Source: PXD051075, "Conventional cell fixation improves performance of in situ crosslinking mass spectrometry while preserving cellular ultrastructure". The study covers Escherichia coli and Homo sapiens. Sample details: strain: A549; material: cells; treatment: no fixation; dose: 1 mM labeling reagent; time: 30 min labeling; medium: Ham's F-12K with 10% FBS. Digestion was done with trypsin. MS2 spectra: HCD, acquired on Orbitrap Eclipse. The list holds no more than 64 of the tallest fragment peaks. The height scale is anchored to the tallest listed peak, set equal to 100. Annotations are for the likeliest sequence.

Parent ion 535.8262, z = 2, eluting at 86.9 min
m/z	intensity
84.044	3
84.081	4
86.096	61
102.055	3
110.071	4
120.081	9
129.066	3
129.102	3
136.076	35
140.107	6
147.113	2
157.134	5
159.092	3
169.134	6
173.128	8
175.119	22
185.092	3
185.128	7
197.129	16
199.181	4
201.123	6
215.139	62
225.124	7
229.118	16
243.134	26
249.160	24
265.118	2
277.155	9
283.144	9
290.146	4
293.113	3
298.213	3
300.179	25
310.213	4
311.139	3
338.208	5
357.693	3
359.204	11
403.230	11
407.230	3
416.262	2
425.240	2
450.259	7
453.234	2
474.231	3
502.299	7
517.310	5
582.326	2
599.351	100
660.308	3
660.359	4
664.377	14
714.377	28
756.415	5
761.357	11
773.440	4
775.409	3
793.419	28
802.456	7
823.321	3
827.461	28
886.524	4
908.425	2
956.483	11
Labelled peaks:
E-H2O immonium 84.044
K-NH3 immonium 84.081
L/I immonium 86.096
E immonium 102.055
y1-H2O 129.102
y1 147.113
a2 157.134
b2 185.128
b3 298.213
y5 660.359
y6-NH3 756.415
y6 773.440
y7 886.524
Best candidate: IALLEEAK[Propionyl]K
Reliability: 40%
Measured neutral mass: 1069.638 Da